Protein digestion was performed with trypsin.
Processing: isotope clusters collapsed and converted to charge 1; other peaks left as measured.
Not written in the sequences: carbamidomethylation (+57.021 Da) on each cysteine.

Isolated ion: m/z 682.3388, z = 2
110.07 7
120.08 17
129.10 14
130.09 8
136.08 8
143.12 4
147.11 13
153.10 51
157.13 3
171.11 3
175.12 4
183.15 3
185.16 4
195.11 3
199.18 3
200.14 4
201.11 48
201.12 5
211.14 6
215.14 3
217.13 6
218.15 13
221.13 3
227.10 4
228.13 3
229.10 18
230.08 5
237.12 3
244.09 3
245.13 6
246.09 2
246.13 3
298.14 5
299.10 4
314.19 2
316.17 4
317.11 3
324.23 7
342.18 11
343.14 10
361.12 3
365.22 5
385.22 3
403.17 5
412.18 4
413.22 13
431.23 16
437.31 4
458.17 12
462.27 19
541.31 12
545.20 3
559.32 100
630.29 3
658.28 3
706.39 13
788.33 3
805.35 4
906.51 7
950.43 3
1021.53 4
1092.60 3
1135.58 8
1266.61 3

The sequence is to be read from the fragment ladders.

From precursor m/z 682.3388 and charge 2+, the neutral mass comes to 1362.663 Da.

y ions in order from the C-terminus, measured from water plus a proton (19.018):
y1 147.11: +128.09 = K
y2 218.15: +71.04 = A
y3 365.22: +147.07 = F
y4 462.27: +97.05 = P
y5 559.32: +97.05 = P
y6 706.39: +147.07 = F
y8 906.51: +200.12 = perhaps L/I + S, or T + V (order unknown)
y9 1021.53: +115.02 = D
y10 1135.58: +114.05 = N
y11 1266.61: +131.03 = M
MH+ - last y ion: 97.06 = P

b ladder (N-terminus first), start = proton (1.007):
b2 229.10: +228.09 = perhaps D + L/I, or E + V, or M + P, or N + N (order unknown)
b3 343.14: +114.04 = N
b4 458.17: +115.03 = D
b5 545.20: +87.03 = S
b6 658.28: +113.08 = L/I
b7 805.35: +147.07 = F

This spectrum was matched to PMNDSLFPPFAK, which has a computed mass of 1362.664 Da. The steps do not tell L from I, so the letters chosen there are not shown by the ladders.

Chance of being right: 99%
Interpreted peaks: 147.11 is y1+; 218.15 is y2+; 365.22 is y3+; 462.27 is y4+; 559.32 is y5+; 706.39 is y6+; 906.51 is y8+; 1021.53 is y9+; 1135.58 is y10+; 1266.61 is y11+; 229.10 is b2+; 343.14 is b3+; 458.17 is b4+; 545.20 is b5+; 658.28 is b6+; 805.35 is b7+; 129.10 is y1-H2O+; 130.09 is y1-NH3+; 200.14 is y2-H2O+; 201.12 is y2-NH3+; 788.33 is b7-NH3+; 201.11 is a2+; 630.29 is a6+; 195.11 is int PP; 217.13 is int FP-CO; 230.08 is int ND; 245.13 is int FP; 246.09 is int MN; 299.10 is int NDS-H2O; 316.17 is int PFA; 317.11 is int NDS; 342.18 is int FPP; 361.12 is int MND; 413.22 is int PPFA; 120.08 is imm(F)